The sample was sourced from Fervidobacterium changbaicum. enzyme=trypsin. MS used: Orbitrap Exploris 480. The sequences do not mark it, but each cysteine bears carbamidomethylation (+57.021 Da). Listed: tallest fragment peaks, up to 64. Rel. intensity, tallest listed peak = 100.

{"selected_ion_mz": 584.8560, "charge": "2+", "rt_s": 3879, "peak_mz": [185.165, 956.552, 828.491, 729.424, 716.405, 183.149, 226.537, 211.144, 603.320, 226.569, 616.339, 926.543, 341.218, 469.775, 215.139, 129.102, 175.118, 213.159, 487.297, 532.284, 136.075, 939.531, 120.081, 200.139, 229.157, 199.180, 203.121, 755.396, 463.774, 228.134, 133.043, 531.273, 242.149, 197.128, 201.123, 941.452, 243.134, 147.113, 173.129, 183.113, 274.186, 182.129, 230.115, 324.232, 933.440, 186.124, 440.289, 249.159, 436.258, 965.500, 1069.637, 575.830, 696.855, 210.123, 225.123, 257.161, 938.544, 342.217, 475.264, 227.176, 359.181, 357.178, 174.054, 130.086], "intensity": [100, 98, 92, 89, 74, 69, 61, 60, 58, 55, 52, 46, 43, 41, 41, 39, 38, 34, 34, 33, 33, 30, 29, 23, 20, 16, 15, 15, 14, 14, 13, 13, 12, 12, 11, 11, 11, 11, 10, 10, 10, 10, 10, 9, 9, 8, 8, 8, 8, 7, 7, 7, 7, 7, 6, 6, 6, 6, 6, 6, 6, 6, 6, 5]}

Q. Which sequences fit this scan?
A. VIQVIENVVR
Match confidence: almost certain

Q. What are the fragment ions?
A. y1 +R at 175.118 | y2 +V at 274.186 | y4 +NV at 487.297 | y5 +E at 616.339 | y6 +I at 729.424 | y7 +V at 828.491 | y8 +Q at 956.552 | y9 +I at 1069.637 | b2 +VI at 213.159 | b3 +Q at 341.218 | b4 +V at 440.289 | y2-NH3 at 257.161 | y8-H2O at 938.544 | y8-NH3 at 939.531 | y8-H2O^2 at 469.775 | a2 at 185.165 | int(QV-CO) at 200.139 | int(IE-CO) at 215.139 | int(IE-H2O) at 225.123 | int(QV) at 228.134 | int(IQ) at 242.149 | int(IE) at 243.134 | int(IEN) at 357.178

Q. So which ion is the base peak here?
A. At m/z 185.165: a2, corresponding to the first 2 residues (VI), charge 1+, minus CO.

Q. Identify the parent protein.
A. Tetratricopeptide repeat protein (CBS1_03950, A0ABX5QR68), residues 288 to 297.

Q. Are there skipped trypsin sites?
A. No, none.